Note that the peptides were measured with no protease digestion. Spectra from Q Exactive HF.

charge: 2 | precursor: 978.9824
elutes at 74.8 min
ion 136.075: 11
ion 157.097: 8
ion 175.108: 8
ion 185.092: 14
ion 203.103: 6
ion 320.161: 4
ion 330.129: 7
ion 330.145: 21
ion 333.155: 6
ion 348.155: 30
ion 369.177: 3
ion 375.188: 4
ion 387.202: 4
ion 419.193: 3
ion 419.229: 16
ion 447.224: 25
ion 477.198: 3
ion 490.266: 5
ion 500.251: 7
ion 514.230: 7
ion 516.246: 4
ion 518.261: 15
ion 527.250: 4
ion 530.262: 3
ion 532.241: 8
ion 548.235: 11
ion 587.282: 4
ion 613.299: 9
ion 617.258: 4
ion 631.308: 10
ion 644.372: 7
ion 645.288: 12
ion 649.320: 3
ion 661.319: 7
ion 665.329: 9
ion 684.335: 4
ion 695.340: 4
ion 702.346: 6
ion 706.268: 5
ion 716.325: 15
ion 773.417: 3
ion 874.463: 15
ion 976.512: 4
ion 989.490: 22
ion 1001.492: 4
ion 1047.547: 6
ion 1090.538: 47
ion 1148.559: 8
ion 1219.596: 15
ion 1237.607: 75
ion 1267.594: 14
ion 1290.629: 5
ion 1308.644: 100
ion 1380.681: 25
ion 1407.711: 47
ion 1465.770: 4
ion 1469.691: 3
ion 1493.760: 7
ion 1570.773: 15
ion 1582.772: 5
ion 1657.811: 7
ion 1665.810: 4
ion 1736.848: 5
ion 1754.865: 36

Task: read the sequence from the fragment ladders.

Neutral precursor mass: 1955.950 Da, from m/z 978.9824 at charge 2+.

Beginning at water plus a proton (19.018), read the y ions from the C-terminus:
y? 375.188: +356.170 = residues not identified by this step
y? 644.372: +269.184 = perhaps L/I + R (order unknown)
y? 773.417: +129.045 = E
y? 874.463: +101.046 = T
y? 989.490: +115.027 = D
y? 1090.538: +101.048 = T
y? 1237.607: +147.069 = F
y? 1308.644: +71.037 = A
y? 1407.711: +99.067 = V
y? 1570.773: +163.062 = Y
y? 1657.811: +87.038 = S
y? 1754.865: +97.054 = P
Delta (MH+ - last y): 202.09 = perhaps A + M, or C + V, or T + T (order unknown)

Take a proton (1.007) as the start and read the b series from the N-terminus:
b2 203.103: +202.096 = perhaps A + M, or C + V, or T + T (order unknown)
b? 649.320: +446.217 = residues not identified by this step
b? 1469.691: +820.371 = residues not identified by this step
b? 1582.772: +113.081 = L/I
Subtract the last b ion from the whole peptide (MH+, less water): 356.17 = residues not identified by this step

Between the cleavages of b 1469.691 and y 644.372, by the precursor mass: 156.10 = R

Reading, N- to C-terminus: (202.096 Da)PSYVAFTDTERL(356.170 Da) (unresolved stretches are given as masses). Mass does not tell L from I, so L stands for either.

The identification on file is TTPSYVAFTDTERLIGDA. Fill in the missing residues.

- TT: calculated 202.095, observed 202.096
- IGDA: calculated 356.170, observed 356.170
Whole peptide: calculated 1955.948 Da, measured 1955.950.

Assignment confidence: almost certain
Fragment annotation: 136.075 immonium Y | 175.108 a2 | 185.092 b2-H2O | 203.103 b2 | 320.161 int(AFT) | 330.145 int(PSY-H2O) | 348.155 int(PSY) | 369.177 b4-H2O | 375.188 y4 | 419.229 int(VAFT) | 447.224 int(PSYV) | 518.261 int(PSYVA) | 532.241 b5-H2O | 631.308 b6-H2O | 644.372 y6 | 649.320 b6 | 665.329 int(PSYVAF) | 702.346 b7-H2O | 773.417 y7 | 874.463 y8 | 989.490 y9 | 1090.538 y10 | 1219.596 y11-H2O | 1237.607 y11 | 1290.629 y12-H2O | 1308.644 y12 | 1407.711 y13 | 1469.691 b13 | 1570.773 y14 | 1582.772 b14 | 1657.811 y15 | 1736.848 y16-H2O | 1754.865 y16